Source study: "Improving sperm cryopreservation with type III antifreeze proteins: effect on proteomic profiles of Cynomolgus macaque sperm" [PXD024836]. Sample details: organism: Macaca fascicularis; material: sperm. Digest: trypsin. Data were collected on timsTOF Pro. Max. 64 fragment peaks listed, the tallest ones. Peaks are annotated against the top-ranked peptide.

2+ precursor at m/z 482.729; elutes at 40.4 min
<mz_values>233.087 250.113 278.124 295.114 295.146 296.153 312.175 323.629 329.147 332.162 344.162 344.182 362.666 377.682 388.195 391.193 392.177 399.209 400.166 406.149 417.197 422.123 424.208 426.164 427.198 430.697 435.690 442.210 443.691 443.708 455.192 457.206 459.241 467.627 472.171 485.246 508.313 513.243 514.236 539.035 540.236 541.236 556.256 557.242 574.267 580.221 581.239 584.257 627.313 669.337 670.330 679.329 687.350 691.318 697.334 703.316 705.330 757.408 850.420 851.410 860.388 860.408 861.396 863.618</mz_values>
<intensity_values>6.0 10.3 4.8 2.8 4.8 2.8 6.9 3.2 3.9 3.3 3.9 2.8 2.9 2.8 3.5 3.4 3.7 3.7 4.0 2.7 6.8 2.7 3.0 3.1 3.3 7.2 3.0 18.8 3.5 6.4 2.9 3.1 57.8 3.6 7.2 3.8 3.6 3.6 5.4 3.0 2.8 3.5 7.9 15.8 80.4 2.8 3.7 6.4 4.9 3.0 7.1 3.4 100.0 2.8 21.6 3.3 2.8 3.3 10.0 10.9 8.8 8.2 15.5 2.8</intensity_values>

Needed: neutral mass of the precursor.
963.443 Da, which is the difference m/z − 1.00728 multiplied by 2.

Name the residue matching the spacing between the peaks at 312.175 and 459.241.
The difference is 147.066, which corresponds to phenylalanine (F), residue mass 147.068.

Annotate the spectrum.
250.11 → a2
295.15 → y2-NH3
312.18 → y2
344.18 → y5++
391.19 → b3
392.18 → int(YLD)
417.20 → y6-NH3++
442.21 → y3-NH3
459.24 → y3
513.24 → int(LDFH)
556.26 → y4-H2O
557.24 → y4-NH3
574.27 → y4
669.34 → y5-H2O
670.33 → y5-NH3
687.35 → y5

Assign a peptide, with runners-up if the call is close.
{"NYLDFHR": 0.99}